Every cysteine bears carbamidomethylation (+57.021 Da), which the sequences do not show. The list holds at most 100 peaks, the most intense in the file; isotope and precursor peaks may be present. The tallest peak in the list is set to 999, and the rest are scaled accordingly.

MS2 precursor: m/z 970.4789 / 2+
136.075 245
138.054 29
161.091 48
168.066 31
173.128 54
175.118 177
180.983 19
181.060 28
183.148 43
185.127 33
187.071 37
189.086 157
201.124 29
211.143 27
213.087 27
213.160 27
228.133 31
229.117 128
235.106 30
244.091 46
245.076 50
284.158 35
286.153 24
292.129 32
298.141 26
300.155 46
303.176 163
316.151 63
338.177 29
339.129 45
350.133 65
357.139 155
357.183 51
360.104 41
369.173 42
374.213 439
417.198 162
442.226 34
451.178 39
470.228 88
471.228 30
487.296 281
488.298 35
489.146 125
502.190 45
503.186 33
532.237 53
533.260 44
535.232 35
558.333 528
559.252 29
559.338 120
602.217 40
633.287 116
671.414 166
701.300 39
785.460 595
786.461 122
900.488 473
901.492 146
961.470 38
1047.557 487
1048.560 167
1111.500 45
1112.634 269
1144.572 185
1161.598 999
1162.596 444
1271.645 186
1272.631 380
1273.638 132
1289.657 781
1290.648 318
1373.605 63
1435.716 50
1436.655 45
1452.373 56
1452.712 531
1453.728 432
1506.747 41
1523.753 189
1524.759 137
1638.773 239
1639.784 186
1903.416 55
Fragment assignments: 136.075 Imm-Y, 161.091 a2, 173.128 int(SI-CO), 175.118 y1, 185.127 int(IA), 187.071 int(DA), 189.086 b2, 201.124 int(SI), 228.133 int(NI), 229.117 int(ID), 235.106 int(AY), 284.158 b3-H2O, 286.153 y2-NH3, 292.129 int(YQ), 298.141 int(SID-H2O), 300.155 int(IDA), 303.176 y2, 316.151 int(SID), 350.133 int(DAY), 357.183 y3-NH3, 374.213 y3, 417.198 b4, 487.296 y4, 488.298 y4 isotope, 558.333 y5, 559.338 y5 isotope, 633.287 b6-H2O, 671.414 y6, 785.460 y7, 786.461 y7 isotope, 900.488 y8, 901.492 y8 isotope, 961.470 precursor-H2O²⁺, 1047.557 y9, 1048.560 y9 isotope, 1144.572 y10-NH3, 1161.598 y10, 1162.596 y10 isotope, 1271.645 y11-H2O, 1272.631 y11-NH3, 1273.638 y11-NH3 isotope, 1289.657 y11, 1452.712 y12, 1453.728 y12 isotope, 1523.753 y13, 1524.759 y13 isotope, 1638.773 y14, 1639.784 y14 isotope
Best hit: TSIDAYQNFDNIALAQR, probability 99%
PTMs: none
Molecular formula: C84H130N24O29
Cleavages seen: 15 of 16
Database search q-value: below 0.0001
Protein's organism: Mytilus edulis
Stretches of unproven order: T1-S2

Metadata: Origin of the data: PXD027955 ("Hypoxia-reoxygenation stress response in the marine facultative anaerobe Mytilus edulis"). Species: Mytilus edulis. Recorded for this sample: material: digestive gland mitochondria; extract: phosphoprotein enrichment; treatment: hypoxia-reoxygenation (10 min anoxia, 15 min reoxygenation). For digestion, trypsin was used. Instrument for these spectra: Q Exactive.